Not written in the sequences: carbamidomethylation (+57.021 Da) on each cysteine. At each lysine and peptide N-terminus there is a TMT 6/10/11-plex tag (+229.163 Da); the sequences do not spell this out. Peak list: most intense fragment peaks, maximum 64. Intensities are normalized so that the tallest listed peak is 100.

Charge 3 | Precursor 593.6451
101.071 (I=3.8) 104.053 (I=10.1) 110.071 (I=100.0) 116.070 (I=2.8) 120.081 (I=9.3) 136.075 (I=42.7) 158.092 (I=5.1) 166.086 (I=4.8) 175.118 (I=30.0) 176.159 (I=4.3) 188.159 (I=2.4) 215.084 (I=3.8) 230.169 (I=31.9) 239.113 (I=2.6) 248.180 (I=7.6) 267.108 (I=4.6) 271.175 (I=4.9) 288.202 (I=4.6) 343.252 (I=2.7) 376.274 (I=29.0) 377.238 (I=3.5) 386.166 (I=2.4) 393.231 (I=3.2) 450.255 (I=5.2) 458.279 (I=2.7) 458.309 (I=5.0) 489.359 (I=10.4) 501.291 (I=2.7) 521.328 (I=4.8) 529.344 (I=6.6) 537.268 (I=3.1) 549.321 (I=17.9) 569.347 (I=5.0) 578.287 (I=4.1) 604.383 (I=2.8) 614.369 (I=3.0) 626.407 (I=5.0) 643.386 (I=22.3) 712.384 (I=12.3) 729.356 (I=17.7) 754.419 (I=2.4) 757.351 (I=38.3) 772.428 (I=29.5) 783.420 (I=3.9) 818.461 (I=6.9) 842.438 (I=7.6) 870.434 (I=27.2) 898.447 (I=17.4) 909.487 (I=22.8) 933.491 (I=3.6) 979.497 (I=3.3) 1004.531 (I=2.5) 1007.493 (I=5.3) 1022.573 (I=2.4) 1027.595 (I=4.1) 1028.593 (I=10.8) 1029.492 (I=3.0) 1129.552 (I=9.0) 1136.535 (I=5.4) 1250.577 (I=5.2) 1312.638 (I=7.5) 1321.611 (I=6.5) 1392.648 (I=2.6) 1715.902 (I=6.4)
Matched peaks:
| m/z | ion |
|---|---|
| 175.118 | y1 +R |
| 288.202 | y2 +L |
| 458.309 | y4 +AV |
| 529.344 | y5 +A |
| 643.386 | y6 +N |
| 772.428 | y7 +E |
| 909.487 | y8 +H |
| 1022.573 | y9 +L |
| 377.238 | b1 +F |
| 537.268 | b2 +C |
| 757.351 | b4 +GY |
| 870.434 | b5 +L |
| 1007.493 | b6 +H |
| 1136.535 | b7 +E |
| 1250.577 | b8 +N |
| 1321.611 | b9 +A |
| 1392.648 | b10 +A |
| 158.092 | y1-NH3 |
| 271.175 | y2-NH3 |
| 754.419 | y7-H2O |
| 729.356 | a4 |
| 842.438 | a5 |
| 979.497 | a6 |
| 239.113 | int. HE-CO |
| 267.108 | int. HE |
| 386.166 | int. ENAA |
| 110.071 | immonium H |
| 120.081 | immonium F |
| 136.075 | immonium Y |
| 230.169 | whole tag |
Peptide call: FCGYLHENAAVLR
Conf.: 99%
Not ruled out: nothing close
Explained intensity: 67%
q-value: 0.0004
Protein's organism: Nematostella vectensis
Neutral mass: 1777.913 Da
Residues whose order the peaks leave open: G3-Y4

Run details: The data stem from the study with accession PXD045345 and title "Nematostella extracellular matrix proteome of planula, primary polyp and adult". Organism: Nematostella vectensis. Sample details: material: decellularized mesoglea (extracellular matrix). Digestion: trypsin. Measurements were performed with Q Exactive as the instrument.